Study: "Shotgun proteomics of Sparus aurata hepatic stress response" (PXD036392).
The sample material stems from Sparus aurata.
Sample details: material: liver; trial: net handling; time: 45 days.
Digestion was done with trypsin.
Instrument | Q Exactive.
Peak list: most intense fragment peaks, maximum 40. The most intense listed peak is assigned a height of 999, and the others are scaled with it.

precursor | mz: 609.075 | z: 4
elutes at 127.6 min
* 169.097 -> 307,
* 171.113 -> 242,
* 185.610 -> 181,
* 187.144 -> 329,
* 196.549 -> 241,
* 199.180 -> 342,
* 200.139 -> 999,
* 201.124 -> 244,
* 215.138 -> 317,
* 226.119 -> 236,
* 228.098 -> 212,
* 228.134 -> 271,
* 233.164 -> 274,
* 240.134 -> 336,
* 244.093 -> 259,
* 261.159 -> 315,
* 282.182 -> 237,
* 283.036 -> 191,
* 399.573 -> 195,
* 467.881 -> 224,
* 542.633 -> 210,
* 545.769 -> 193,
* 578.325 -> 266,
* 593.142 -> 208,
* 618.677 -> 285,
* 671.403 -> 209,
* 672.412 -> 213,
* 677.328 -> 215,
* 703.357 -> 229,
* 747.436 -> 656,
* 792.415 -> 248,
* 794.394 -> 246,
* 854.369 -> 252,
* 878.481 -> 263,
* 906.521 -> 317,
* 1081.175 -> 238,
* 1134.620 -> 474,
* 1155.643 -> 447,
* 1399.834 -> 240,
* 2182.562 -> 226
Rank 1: NILIC[+57.0215]HVSGFHPPDITIQLMK [toss-up]
Peak labels: 200.139 a2, 228.134 b2, 578.325 y10²⁺, 792.415 y14²⁺, 794.394 b14²⁺, 1155.643 y10